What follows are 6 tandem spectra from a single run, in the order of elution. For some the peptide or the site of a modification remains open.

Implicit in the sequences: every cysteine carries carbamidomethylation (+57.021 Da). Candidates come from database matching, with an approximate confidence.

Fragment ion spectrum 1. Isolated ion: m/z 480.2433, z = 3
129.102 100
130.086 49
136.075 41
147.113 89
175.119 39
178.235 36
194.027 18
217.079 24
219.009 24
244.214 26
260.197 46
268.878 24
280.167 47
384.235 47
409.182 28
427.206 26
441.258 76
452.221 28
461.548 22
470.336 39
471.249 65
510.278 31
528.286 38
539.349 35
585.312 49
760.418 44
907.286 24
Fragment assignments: 129.102 -> y1-H2O, 130.086 -> y1-NH3, 147.113 -> y1, 260.197 -> y2, 384.235 -> b4, 427.206 -> y7++, 441.258 -> b5, 470.336 -> y4, 510.278 -> b6-H2O, 528.286 -> b6, 539.349 -> y5-H3PO4, 585.312 -> b7
Possible peptides:
* RVAGGSGSES[+79.9663]PLLK selected as M+1, very likely
Modified residues: phosphorylation on S10; Chemical formula: C57H101N18O23P; Protein's organism: Mus musculus; Residues whose order the peaks leave open: R1-G4, S8-S10, P11-L12

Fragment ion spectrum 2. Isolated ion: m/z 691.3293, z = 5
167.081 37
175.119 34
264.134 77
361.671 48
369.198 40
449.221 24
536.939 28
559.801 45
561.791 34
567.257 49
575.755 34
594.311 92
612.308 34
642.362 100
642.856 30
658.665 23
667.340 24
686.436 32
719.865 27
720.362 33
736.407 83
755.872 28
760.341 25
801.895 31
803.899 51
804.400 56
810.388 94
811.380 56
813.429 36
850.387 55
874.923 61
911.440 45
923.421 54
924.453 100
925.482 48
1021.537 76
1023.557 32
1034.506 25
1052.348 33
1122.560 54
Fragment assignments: 175.119 -> y1, 369.198 -> y3, 561.791 -> y11++, 567.257 -> b16+++, 575.755 -> b9++, 612.308 -> y12++, 642.362 -> b5, 667.340 -> y13-H2O++, 719.865 -> y14++, 720.362 -> y14++ isotope, 803.899 -> y16++, 804.400 -> y16++ isotope, 810.388 -> y8, 850.387 -> b16++, 874.923 -> b17-H3PO4++, 1122.560 -> y11
Possible peptides:
* RRSLEPS[+79.9663]EN[+0.9840]VHGAGGAFPASQTPSKPASADGHR, likely
* RRSLEPS[+79.9663]ENVHGAGGAFPASQTPSKPASADGHR selected as M+1, long shot
Protein's organism: Mus musculus

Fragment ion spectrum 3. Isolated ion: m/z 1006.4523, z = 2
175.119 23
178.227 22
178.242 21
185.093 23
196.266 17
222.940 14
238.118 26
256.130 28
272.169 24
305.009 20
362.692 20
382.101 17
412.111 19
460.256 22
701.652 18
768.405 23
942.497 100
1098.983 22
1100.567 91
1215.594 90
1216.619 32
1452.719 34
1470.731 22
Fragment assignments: 175.119 -> y1, 185.093 -> b2, 238.118 -> b3-H2O, 256.130 -> b3, 272.169 -> y2, 460.256 -> y4, 942.497 -> y9, 1100.567 -> y11, 1215.594 -> y12, 1470.731 -> y15-H2O
Possible peptides:
* SPAS[+79.9663]TSSVN[+0.9840]GTPGSQLSTPR, very likely
Modified residues: phosphorylation on S4 and deamidation on N9; Chemical formula: C78H131N24O36P; Protein's organism: Mus musculus; Residues whose order the peaks leave open: S1-P2, S4-V8, G10-T11, P12-L16, S17-T18

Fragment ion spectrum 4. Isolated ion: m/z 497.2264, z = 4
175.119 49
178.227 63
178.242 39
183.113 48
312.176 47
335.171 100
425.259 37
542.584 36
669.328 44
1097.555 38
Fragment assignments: 175.119 -> y1, 312.176 -> y2, 335.171 -> y5++, 425.259 -> y3, 669.328 -> y5
Possible peptides:
* AQVQLDS[+79.9663]DHLEEDIHR selected as M+1, likely

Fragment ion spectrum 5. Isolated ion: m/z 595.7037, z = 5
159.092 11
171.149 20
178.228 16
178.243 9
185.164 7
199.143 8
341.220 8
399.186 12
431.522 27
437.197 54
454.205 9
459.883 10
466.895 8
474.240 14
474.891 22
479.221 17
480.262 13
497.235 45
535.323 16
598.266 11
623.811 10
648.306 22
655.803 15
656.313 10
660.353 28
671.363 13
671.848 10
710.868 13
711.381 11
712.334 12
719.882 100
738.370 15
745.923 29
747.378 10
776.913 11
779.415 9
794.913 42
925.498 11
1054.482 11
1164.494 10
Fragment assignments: 341.220 -> int. NLL, 399.186 -> b6++, 437.197 -> b10+++, 474.240 -> b4-H3PO4, 474.891 -> b11+++, 480.262 -> y13+++, 598.266 -> b9++, 660.353 -> y6, 671.363 -> y12++, 710.868 -> y13-H2O++, 711.381 -> y13-NH3++, 719.882 -> y13++, 738.370 -> int. PKFNHN, 925.498 -> y8
Possible peptides:
* KFES[+79.9663]PKFNHNLLPSETVHKPELSSK selected as M+1, toss-up
* KFES[+79.9663]PKFNHN[+0.9840]LLPSETVHKPELSSK, long shot

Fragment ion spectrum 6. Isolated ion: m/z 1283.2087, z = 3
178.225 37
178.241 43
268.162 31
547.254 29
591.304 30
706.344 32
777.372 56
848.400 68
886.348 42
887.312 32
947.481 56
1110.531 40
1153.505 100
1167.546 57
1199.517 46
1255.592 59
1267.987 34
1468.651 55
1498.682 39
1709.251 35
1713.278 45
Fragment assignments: 268.162 -> int. PAV, 547.254 -> y10-NH3++, 591.304 -> y5, 706.344 -> y6, 777.372 -> y7, 848.400 -> y8, 947.481 -> y9, 1110.531 -> y10, 1167.546 -> y11, 1199.517 -> b11, 1468.651 -> b14
Possible peptides:
* LSDPAVCGDRQPGDPSNTS[+79.9663]AEDGADSGYVAADDTLSR selected as M+1, long shot
* LSDPAVCGDRQPGDPS[+79.9663]NTSAEDGADSGYVAADDTLSR selected as M+1, long shot
* LSDPAVCGDRQPGDPSNTSAEDGADS[+79.9663]GYVAADDTLSR selected as M+1, long shot
* LSDPAVCGDRQPGDPSNT[+79.9663]SAEDGADSGYVAADDTLSR selected as M+1, long shot

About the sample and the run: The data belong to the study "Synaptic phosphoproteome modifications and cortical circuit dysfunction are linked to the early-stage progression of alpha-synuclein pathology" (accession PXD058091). Species of origin: Mus musculus. Recorded for this sample: strain: C57; material: sensorimotor cortex homogenate; treatment: alpha-synuclein preformed fibrils; time: 3 months post-injection; extract: phosphopeptide enrichment (PolyMAC). Digestion: trypsin. Peptides were fragmented with HCD and the spectra were recorded on Orbitrap Fusion Lumos.